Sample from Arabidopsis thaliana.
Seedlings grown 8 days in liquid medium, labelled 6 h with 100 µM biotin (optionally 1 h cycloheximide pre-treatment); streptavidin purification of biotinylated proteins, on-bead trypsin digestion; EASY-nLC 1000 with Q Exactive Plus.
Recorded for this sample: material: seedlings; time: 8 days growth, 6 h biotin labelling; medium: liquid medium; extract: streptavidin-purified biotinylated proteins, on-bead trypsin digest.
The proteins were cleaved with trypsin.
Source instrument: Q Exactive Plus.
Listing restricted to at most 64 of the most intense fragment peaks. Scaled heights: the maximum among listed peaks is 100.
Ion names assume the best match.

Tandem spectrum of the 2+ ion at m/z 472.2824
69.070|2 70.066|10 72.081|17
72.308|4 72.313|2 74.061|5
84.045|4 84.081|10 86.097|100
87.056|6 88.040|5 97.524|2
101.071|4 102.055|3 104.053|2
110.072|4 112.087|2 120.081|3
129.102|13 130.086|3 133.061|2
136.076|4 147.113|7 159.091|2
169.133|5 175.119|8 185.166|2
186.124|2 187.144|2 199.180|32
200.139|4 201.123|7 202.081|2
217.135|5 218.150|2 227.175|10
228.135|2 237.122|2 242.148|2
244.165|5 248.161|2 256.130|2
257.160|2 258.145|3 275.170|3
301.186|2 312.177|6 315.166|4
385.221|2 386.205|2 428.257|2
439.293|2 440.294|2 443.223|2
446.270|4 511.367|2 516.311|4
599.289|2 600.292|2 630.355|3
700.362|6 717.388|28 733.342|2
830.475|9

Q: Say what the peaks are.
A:
147.11,y1 +K
275.17,y2 +Q
516.31,y4 +LQ
630.36,y5 +N
717.39,y6 +S
830.48,y7 +L
227.18,b2 +IL
428.26,b4 +SN
129.10,y1-H2O
130.09,y1-NH3
257.16,y2-H2O
258.15,y2-NH3
385.22,y3-H2O
386.21,y3-NH3
700.36,y6-NH3
199.18,a2
200.14,int NL-CO
201.12,int LS
202.08,int SN
228.14,int NL
242.15,int LQ
315.17,int LSN
443.22,int SNLQ
84.05,imm(Q-NH3)
84.08,imm(K-NH3)
86.10,imm(L/I)
87.06,imm(N)
101.07,imm(Q)

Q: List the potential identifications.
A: ILSNLQQK
Assignment confidence: near certain, 99%

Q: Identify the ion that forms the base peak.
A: At m/z 86.097: imm(L/I), corresponding to the immonium ion of leucine or isoleucine.

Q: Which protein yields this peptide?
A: AUGMIN subunit 7 (AUG7, Q0WTP1), residues 183 to 190 (not unique: other genes encoding it, 1).

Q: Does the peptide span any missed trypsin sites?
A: It has none.